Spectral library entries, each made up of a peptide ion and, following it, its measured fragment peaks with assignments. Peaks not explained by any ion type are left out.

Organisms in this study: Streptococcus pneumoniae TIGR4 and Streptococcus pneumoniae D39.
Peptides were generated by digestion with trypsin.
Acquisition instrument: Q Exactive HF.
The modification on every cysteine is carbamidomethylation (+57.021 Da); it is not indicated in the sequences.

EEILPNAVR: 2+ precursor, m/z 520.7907
72.081 7 "V immonium";
84.045 7 "E-H2O immonium";
86.097 71 "L/I immonium";
102.056 5 "a1";
175.119 17 "y1";
212.103 5 "int PN";
231.097 19 "a2";
241.083 18 "b2-H2O";
259.092 42 "b2";
278.663 12 "y5++";
283.141 8 "int PNA";
556.322 100 "y5";
669.404 20 "y6";
782.479 13 "y7"
Estimated probability: 0.99

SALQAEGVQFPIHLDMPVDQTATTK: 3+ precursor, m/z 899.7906
185.127 19 "int AL";
242.150 100 "int LQ";
248.161 30 "y2";
251.150 29 "int IH";
272.159 79 "b3";
285.155 29 "int GVQ";
313.183 23 "int ALQ";
348.198 26 "int PIH";
349.206 53 "y3";
400.224 22 "b4";
420.247 36 "y4";
440.214 39 "int PVDQ";
471.256 25 "b5";
521.290 27 "y5";
576.312 34 "int PIHLD";
632.315 39 "y6-NH3";
649.342 35 "y6";
707.346 21 "int PIHLDM";
728.853 44 "y13++";
764.362 28 "y7";
833.910 40 "y15++";
960.503 90 "y9";
962.968 23 "y17-NH3++";
1049.537 34 "y19++";
1091.530 53 "y10";
1149.556 20 "y21++";
1206.581 77 "y11";
1319.641 72 "y12";
1456.689 58 "y13";
1649.817 26 "y15-NH3";
1666.813 86 "y15"
Estimated probability: 0.99

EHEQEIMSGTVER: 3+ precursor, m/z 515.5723
110.072 100 "H immonium";
175.119 36 "y1";
249.101 26 "b2-H2O";
267.110 43 "b2";
403.234 17 "y3";
504.274 14 "y4";
524.208 18 "b4";
561.305 36 "y5";
630.320 18 "y6-H2O";
648.338 61 "y6";
653.252 56 "b5";
779.374 22 "y7"
Estimated probability: 0.99

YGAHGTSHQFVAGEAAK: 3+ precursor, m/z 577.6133
120.081 25 "F immonium";
130.086 55 "y1-NH3";
136.075 93 "Y immonium";
147.113 71 "y1";
187.073 15 "int GE";
218.149 46 "y2";
221.092 64 "b2";
258.109 59 "int AGE";
266.124 20 "int HQ";
289.186 60 "y3";
329.146 32 "int AGEA";
406.178 28 "b8++";
451.740 20 "y9-H2O++";
470.207 95 "b9++";
475.253 53 "y5";
543.736 52 "b10++";
546.288 100 "y6";
593.279 25 "b11++";
620.281 16 "b12-NH3++";
628.799 19 "b12++";
645.359 82 "y7";
648.289 18 "b13-H2O++";
656.277 26 "b7-H2O";
657.302 30 "b13++";
674.286 20 "b7";
783.356 31 "a8";
792.424 69 "y8";
811.339 40 "b8";
903.448 23 "y9-NH3"
Estimated probability: 0.99